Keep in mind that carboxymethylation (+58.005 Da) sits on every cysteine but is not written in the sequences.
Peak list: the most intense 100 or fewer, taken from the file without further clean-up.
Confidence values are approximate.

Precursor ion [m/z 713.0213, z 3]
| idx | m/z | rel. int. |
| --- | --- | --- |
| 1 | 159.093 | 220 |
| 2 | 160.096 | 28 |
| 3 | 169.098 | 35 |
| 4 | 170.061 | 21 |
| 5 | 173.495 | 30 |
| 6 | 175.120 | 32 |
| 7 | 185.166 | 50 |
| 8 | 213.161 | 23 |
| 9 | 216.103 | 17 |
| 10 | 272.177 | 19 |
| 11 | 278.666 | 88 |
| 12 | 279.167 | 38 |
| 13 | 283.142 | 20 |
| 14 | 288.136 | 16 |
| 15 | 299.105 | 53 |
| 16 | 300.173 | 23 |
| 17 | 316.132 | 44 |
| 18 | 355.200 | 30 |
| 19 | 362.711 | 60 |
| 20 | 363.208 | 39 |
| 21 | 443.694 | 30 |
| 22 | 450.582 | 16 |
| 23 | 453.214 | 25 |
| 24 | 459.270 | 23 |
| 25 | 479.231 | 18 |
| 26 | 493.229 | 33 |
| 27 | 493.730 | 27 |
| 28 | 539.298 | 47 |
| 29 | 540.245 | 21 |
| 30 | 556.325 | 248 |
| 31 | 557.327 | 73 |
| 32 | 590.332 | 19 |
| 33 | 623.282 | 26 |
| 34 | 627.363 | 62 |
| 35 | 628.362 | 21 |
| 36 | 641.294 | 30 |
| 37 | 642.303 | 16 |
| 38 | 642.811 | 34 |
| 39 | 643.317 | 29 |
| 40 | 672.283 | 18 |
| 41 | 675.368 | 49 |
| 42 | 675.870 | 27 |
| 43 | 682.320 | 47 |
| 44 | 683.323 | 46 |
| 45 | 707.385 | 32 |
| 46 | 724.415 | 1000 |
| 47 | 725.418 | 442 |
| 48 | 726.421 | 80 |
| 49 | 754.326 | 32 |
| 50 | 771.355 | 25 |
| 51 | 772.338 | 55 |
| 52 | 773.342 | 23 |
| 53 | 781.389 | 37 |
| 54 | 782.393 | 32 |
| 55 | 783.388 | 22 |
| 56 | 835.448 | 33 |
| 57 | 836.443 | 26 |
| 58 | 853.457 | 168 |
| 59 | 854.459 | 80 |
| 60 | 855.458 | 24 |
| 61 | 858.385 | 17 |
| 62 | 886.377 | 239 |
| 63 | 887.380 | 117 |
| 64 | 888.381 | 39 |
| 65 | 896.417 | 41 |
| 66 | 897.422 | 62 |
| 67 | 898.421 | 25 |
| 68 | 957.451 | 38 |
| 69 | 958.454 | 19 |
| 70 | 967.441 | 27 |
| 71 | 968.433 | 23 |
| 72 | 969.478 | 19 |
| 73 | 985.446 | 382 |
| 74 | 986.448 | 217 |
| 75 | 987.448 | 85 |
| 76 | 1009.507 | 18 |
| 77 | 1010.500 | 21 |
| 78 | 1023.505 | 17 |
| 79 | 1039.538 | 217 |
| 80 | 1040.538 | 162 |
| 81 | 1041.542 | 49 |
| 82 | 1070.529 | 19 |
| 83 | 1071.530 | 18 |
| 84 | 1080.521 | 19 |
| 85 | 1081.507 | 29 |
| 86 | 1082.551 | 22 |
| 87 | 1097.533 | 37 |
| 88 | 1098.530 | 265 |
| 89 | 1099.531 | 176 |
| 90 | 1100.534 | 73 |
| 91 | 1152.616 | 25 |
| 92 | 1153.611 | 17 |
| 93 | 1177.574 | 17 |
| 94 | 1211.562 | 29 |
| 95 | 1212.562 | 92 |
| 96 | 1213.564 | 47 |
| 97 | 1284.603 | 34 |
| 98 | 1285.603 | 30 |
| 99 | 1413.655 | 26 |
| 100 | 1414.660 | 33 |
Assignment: DVTHSTMNVLWEPAPGQVR (near certain)
Chemical formula: C93H145N27O29S | Share of listed intensity explained: 85% | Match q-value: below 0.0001 | Order taken from the database: D1-H4, G16-V18
Marked peaks: y1 = 175.120; y4 = 459.270; y5 = 556.325; y5++ = 278.666; y6 = 627.363; y7 = 724.415; y7++ = 362.711; y8 = 853.457; y9 = 1039.538; y10 = 1152.616; b4 = 453.214; b5 = 540.245; b6 = 641.294; b7 = 772.338; b8 = 886.377; b8++ = 443.694; b9 = 985.446; b9++ = 493.229; b10 = 1098.530; b11 = 1284.603; b11++ = 642.811; b12 = 1413.655; y5-NH3 = 539.298; y7-NH3 = 707.385; y8-H2O = 835.448; b6-H2O = 623.282; b7-H2O = 754.326; b9-H2O = 967.441; b10-H2O = 1080.521; b10-NH3 = 1081.507; a8 = 858.385; a9 = 957.451; int PA = 169.098; int VL-CO = 185.166; int VL = 213.161; int LW-CO = 272.177; int PGQ = 283.142; int WE-CO = 288.136; int LW = 300.173; int WE = 316.132; imm. W = 159.093; imm. W M+1 = 160.096; y5++ M+1 = 279.167; b9++ M+1 = 493.730; y5 M+1 = 557.327; y6 M+1 = 628.362; b6 M+1 = 642.303; b11++ M+1 = 643.317; y7 M+1 = 725.418; y7 M+2 = 726.421; b7 M+1 = 773.342; y8-H2O M+1 = 836.443; y8 M+1 = 854.459; y8 M+2 = 855.458; b8 M+1 = 887.380; b8 M+2 = 888.381; a9 M+1 = 958.454; b9 M+1 = 986.448; b9 M+2 = 987.448; y9 M+1 = 1040.538; y9 M+2 = 1041.542; b10 M+1 = 1099.531; b10 M+2 = 1100.534; y10 M+1 = 1153.611; b11 M+1 = 1285.603; b12 M+1 = 1414.660

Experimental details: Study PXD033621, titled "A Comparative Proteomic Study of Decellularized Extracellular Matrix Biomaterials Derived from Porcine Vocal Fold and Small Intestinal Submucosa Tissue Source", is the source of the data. Material from Sus scrofa was analysed. Sample conditions: material: vocal fold; treatment: decellularized. The protease used was trypsin. The mass spectrometer used for acquisition was Orbitrap Fusion.